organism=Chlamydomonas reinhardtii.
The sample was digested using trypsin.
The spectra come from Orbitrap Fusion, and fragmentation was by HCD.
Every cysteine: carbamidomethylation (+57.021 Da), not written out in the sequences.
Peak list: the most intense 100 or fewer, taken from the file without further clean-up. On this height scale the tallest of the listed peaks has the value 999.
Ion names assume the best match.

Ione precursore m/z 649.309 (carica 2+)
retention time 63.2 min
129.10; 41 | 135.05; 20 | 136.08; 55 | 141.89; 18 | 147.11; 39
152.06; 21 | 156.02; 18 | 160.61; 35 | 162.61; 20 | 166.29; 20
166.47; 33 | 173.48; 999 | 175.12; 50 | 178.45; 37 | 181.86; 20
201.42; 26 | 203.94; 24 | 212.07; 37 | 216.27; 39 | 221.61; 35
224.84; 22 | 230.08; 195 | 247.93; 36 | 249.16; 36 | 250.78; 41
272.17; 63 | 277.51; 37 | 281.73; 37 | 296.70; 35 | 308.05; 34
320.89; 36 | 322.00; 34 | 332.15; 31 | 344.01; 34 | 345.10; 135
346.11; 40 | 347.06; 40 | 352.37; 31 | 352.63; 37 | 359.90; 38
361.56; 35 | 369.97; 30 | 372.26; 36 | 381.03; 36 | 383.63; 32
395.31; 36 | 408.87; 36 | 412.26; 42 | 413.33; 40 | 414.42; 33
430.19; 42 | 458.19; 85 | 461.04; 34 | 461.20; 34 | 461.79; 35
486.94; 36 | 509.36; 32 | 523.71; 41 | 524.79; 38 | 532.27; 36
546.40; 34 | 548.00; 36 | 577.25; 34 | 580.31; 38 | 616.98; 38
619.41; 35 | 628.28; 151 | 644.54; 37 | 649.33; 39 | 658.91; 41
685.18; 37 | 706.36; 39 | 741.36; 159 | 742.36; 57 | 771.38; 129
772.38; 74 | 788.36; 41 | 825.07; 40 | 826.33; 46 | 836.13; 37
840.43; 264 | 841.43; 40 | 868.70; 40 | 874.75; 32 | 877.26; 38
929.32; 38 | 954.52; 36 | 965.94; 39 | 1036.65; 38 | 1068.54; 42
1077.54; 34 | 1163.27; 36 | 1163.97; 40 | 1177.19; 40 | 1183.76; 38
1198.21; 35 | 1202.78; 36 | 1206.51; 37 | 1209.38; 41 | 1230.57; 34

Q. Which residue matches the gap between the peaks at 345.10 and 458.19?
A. Difference 113.09, in line with leucine or isoleucine (L/I) (residue mass 113.08).

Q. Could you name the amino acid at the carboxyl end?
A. Lysine, written K.

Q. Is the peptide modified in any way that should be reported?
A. No modifications to list.

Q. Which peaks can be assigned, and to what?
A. y1-H2O at 129.10 | immonium Y at 136.08 | y1 at 147.11 | b2-H2O at 212.07 | b2 at 230.08 | b3 at 345.10 | b3 iso1 at 346.11 | a4 at 430.19 | b4 at 458.19 | y5 at 628.28 | y6 at 741.36 | y6 iso1 at 742.36 | y7 at 840.43 | y7 iso1 at 841.43 | y9 at 1068.54

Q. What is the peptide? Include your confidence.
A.
1. NDDIVICSYAK (confident, 99%)